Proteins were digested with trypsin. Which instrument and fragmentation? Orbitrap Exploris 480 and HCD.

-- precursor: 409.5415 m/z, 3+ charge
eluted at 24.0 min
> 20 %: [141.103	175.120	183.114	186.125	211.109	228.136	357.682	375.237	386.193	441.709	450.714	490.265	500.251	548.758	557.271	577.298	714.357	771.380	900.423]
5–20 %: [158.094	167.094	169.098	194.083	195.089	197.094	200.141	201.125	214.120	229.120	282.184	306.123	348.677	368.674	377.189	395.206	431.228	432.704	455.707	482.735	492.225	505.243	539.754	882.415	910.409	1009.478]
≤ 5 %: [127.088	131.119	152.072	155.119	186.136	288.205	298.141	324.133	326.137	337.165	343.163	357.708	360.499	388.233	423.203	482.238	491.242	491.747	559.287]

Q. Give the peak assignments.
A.
175.120 → y1
288.205 → y2
375.237 → y3
490.265 → y4
577.298 → y5
714.357 → y6
357.682 → y6++
771.380 → y7
386.193 → y7++
900.423 → y8
450.714 → y8++
500.251 → y9++
557.271 → y10++
228.136 → b2
158.094 → y1-NH3
559.287 → y5-H2O
348.677 → y6-H2O++
377.189 → y7-H2O++
882.415 → y8-H2O
441.709 → y8-H2O++
491.242 → y9-H2O++
548.758 → y10-NH3++
211.109 → b2-NH3
200.141 → a2
167.094 → GH-CO internal
183.114 → SL-H2O internal
186.125 → NV-CO internal
195.089 → GH internal
201.125 → SL internal
214.120 → NV internal
229.120 → VE internal
306.123 → EGH-H2O internal
324.133 → EGH internal
343.163 → NVE internal
423.203 → VEGH internal
491.747 → y9-H2O++ M+1

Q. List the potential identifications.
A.
  LNVEGHSDSLR - high

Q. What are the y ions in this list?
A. y1, y2, y3, y4, y5, y6, y7, y8, y9 and y10.

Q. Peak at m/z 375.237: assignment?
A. m/z 375.237, ion y3, the last 3 residues (SLR), charge 1+.

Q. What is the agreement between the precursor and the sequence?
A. The theoretical m/z is 409.5423, which gives an error of -2.0 ppm.